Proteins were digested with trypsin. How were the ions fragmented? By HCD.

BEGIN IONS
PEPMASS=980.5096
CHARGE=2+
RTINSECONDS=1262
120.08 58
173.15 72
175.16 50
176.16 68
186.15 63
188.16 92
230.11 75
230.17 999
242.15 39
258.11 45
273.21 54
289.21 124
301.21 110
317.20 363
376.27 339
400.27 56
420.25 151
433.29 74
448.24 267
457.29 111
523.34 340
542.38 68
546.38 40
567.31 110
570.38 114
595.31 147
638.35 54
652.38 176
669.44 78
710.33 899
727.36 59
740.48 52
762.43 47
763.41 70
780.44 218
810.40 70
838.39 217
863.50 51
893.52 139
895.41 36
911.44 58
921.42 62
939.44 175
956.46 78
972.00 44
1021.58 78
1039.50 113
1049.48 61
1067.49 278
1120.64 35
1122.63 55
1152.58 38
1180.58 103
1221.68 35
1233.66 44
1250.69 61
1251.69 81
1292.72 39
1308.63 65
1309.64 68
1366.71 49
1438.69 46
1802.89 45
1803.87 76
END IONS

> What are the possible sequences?
(tmt)-SMFDQTQIQEFK(tmt)
Probability correct: 0.99
Other possibilities: none close

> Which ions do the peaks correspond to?
120.08 [imm F], 230.11 [QT internal], 230.17 [cleaved tag], 242.15 [QI internal], 258.11 [QE internal], 289.21 [a1], 317.20 [b1], 376.27 [y1], 420.25 [a2], 448.24 [b2], 523.34 [y2], 567.31 [a3], 595.31 [b3], 652.38 [y3], 710.33 [b4], 762.43 [y4-H2O], 763.41 [y4-NH3], 780.44 [y4], 810.40 [a5], 838.39 [b5], 893.52 [y5], 911.44 [a6], 921.42 [b6-H2O], 939.44 [b6], 972.00 [parent-NH3^2], 1021.58 [y6], 1039.50 [a7], 1049.48 [b7-H2O], 1067.49 [b7], 1122.63 [y7], 1152.58 [a8], 1180.58 [b8], 1233.66 [y8-NH3], 1250.69 [y8], 1251.69 [y8 13C], 1308.63 [b9], 1309.64 [b9 13C]

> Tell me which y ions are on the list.
y1, y2, y3, y4, y5, y6, y7 and y8.

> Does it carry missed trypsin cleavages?
No missed sites.

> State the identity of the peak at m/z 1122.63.
The annotation at m/z 1122.63 is y7, which stands for the last 7 residues (TQIQEFK), charge 1+.